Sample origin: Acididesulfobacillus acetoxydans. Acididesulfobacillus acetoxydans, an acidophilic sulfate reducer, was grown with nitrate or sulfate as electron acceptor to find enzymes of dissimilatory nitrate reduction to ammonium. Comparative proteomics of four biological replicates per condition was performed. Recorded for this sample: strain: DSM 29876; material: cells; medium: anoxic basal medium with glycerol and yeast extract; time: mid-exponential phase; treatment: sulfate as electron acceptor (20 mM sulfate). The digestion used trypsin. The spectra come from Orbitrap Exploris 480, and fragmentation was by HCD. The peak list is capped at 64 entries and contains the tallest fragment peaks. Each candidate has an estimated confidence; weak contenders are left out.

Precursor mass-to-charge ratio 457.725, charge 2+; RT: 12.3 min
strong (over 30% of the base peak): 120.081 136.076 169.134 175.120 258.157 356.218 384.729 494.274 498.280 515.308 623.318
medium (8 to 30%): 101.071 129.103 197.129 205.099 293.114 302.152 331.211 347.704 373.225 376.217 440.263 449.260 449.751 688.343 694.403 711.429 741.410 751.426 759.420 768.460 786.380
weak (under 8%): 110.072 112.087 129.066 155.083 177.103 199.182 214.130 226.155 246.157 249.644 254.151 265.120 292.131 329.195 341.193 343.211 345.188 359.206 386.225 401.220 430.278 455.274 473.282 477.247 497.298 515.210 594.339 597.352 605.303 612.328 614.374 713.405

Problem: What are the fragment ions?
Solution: {"101.07": "a2", "112.09": "R-17 immonium", "129.07": "b2", "136.08": "Y immonium", "175.12": "y1", "292.13": "b3", "331.21": "y3", "477.25": "y4-17", "494.27": "y4", "605.30": "y5-18", "623.32": "y5", "786.38": "y6"}

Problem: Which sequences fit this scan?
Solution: GAYEYGVR
Posterior probability: 0.99